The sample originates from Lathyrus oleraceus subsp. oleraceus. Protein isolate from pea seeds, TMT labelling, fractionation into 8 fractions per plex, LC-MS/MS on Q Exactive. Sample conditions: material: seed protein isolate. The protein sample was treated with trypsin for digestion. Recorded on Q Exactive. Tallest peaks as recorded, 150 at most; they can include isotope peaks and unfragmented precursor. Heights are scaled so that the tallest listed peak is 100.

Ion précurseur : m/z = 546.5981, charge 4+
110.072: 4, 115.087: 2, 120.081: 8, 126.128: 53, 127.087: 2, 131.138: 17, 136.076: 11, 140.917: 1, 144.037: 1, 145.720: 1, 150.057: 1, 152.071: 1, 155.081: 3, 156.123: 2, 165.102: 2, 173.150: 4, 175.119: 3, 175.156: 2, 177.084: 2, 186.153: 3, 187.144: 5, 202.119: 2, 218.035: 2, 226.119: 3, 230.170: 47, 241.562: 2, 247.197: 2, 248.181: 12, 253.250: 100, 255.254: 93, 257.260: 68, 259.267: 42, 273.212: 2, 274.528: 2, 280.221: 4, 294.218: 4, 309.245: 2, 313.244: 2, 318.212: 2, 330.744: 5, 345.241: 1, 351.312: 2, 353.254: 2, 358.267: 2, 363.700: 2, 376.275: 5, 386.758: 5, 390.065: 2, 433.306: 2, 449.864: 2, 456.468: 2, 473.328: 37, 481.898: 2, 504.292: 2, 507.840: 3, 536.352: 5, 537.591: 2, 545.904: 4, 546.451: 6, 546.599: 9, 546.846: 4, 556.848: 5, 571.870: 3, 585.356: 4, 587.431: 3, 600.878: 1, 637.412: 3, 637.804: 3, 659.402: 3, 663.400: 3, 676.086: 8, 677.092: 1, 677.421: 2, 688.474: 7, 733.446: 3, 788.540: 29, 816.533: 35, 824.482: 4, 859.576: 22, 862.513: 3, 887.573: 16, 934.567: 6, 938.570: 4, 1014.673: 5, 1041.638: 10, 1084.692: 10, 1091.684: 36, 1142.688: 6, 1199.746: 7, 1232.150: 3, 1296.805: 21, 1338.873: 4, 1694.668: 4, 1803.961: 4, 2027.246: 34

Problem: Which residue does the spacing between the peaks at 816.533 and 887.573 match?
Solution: Gap: 71.040 | Match: alanine (A) | Residue mass: 71.037

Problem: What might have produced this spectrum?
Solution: [TMT6plex]-K[TMT6plex]TQAPGAGPSK[TMT6plex]PK[TMT6plex] (secure)

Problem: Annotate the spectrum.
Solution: 376.275 (y1); 473.328 (y2); 1014.673 (y5); 507.840 (y5^2+); 536.352 (y6^2+); 571.870 (y7^2+); 1199.746 (y8); 1296.805 (y9); 587.431 (b1); 294.218 (b1^2+); 688.474 (b2); 816.533 (b3); 887.573 (b4); 1041.638 (b6); 556.848 (b7^2+); 585.356 (b8^2+); 358.267 (y1-18); 788.540 (a3); 859.576 (a4); 546.599 (prec^4+); 226.119 (int. APG); 230.170 (tag ion); 126.128 (tag reporter); 131.138 (tag reporter); 546.846 (prec^4+ iso1)

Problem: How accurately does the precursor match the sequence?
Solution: Theoretical m/z 546.5975; mass error +1.1 ppm.

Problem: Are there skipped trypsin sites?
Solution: The chain stayed uncut after K1, which makes 1.